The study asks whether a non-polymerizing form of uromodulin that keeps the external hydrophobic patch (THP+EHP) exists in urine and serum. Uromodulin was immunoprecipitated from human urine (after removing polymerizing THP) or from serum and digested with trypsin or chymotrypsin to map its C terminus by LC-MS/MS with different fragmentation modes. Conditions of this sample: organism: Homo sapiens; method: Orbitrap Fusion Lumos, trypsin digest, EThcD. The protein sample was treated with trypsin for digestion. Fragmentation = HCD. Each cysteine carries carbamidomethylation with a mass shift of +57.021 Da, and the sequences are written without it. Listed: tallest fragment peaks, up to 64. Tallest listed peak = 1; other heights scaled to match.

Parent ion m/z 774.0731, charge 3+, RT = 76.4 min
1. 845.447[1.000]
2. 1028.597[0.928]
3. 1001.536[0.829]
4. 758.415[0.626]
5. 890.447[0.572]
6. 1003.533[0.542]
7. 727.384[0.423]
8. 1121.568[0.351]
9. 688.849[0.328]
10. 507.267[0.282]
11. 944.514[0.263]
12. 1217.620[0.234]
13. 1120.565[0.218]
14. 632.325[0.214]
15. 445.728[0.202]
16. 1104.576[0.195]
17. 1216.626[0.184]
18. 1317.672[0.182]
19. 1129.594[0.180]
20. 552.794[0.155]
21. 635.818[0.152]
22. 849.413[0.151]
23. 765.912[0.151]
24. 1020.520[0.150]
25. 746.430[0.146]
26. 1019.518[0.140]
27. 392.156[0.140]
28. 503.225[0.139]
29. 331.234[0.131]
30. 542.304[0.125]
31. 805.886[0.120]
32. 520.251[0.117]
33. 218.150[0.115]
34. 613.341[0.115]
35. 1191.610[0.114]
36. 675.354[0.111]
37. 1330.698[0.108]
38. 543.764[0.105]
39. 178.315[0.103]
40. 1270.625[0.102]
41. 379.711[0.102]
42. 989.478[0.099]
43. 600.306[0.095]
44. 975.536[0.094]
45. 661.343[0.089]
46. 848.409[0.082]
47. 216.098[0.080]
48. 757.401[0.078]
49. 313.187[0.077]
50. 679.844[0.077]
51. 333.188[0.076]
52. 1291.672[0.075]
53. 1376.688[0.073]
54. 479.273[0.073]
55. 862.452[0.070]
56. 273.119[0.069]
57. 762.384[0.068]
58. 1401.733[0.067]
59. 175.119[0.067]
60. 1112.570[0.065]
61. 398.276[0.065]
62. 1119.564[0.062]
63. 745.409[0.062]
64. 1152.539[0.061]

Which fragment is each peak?
175.119 → y1
216.098 → internal QS
273.119 → internal SQG
333.188 → y3
379.711 → y7++
445.728 → b8++
542.304 → b5
552.794 → b10++
600.306 → y12-NH3++
613.341 → b6
679.844 → b13-H2O++
688.849 → b13++
727.384 → b7
758.415 → y7
845.447 → y8
862.452 → a8
890.447 → b8
944.514 → y9
975.536 → a9
1001.536 → y10
1003.533 → b9
1104.576 → b10
1112.570 → y11-NH3
1129.594 → y11
1191.610 → b11
1216.626 → y12
1217.620 → y12 M+1
1317.672 → y13
1376.688 → b13

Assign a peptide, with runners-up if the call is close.
RAQSVANYLTSQGVSPTNLSAR - 0.99

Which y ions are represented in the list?
y1, y3, y7, y8, y9, y10, y11, y12 and y13.

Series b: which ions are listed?
b5, b6, b7, b8, b9, b10, b11 and b13.

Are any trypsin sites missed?
The count is 1, after R1.